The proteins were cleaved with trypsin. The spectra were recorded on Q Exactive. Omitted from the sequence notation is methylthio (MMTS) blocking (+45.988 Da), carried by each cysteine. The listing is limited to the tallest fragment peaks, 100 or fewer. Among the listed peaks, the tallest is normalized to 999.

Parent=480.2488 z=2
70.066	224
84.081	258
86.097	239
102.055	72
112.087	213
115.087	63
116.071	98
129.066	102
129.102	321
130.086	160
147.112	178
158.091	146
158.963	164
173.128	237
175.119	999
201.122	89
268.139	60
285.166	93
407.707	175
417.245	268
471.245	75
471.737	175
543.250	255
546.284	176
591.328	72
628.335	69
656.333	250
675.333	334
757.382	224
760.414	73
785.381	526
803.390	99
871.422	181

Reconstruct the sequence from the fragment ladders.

Precursor neutral mass is 958.483 Da (m/z 480.2488, charge state 2+).

Start at 19.018 (water plus a proton) and follow the y series from the C-terminus:
y1 175.119: +156.101 = R
y3 417.245: +242.126 = a mass that would fit E + L/I, or K + N
y4 546.284: +129.039 = E
y5 675.333: +129.049 = E
Last y ion to whole peptide (MH+): 284.16 = a mass that would fit Q + R

The b ladder begins at 1.007 (a proton) and is read from the N-terminus:
b? 129.066: +128.059 = a mass that would fit Q, or A + G
b? 285.166: +156.100 = R
b? 543.250: +258.084 = a mass that would fit E + E
b? 656.333: +113.083 = L/I
b? 785.381: +129.048 = E
(MH+ - H2O) less the final b ion: 156.10 = R

Result: [gap 128.059]REELER, incomplete where a mass is shown. Each L may be isoleucine.

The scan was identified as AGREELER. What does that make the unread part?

AG weighs 128.059, for the gap of 128.059.
Its calculated mass is 958.483 Da, and the precursor gives 958.483.

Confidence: secure, 99%
Explained peaks: 86.10 -> imm. L/I, 102.06 -> imm. E, 112.09 -> imm. R-17, 129.07 -> b2, 158.09 -> y1-17, 175.12 -> y1, 268.14 -> b3-17, 285.17 -> b3, 407.71 -> y6-17^2, 417.25 -> y3, 471.25 -> parent-18^2, 471.74 -> parent-17^2, 543.25 -> b5, 546.28 -> y4, 656.33 -> b6, 675.33 -> y5, 757.38 -> a7, 785.38 -> b7, 871.42 -> y7-17